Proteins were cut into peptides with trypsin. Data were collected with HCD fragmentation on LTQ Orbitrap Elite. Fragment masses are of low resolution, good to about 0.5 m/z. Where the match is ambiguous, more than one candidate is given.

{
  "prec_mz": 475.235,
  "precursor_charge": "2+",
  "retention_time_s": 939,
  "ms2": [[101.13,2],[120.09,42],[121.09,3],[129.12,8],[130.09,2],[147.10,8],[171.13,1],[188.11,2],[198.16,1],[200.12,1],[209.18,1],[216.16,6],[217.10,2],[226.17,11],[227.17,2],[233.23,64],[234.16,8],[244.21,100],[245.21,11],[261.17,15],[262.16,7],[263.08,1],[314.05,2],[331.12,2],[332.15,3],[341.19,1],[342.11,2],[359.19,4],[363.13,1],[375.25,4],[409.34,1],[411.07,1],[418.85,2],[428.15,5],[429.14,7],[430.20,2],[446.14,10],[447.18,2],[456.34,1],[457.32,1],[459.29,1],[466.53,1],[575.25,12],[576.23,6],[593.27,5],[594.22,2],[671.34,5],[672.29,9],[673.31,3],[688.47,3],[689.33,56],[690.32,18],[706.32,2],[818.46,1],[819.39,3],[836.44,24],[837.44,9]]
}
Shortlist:
#1 LFNTDDPK | 99%
PTMs: none | Molecular formula: C42H64N10O15 | Share of listed intensity explained: 79% | Protein: Extracellular solute-binding protein family 1 (Ccel_2112, B8I424) | Location: 186-193 | Species: Ruminiclostridium cellulolyticum | Stretches of unproven order: T4-D5
Ions assigned:
147.10  y1
244.21  y2
359.19  y3
575.25  y5
689.33  y6
836.44  y7
261.17  b2
375.25  b3
129.12  y1-H2O
226.17  y2-H2O
671.34  y6-H2O
672.29  y6-NH3
819.39  y7-NH3
233.23  a2
120.09  immonium F
576.23  y5 M+1
673.31  y6-NH3 M+1
690.32  y6 M+1
837.44  y7 M+1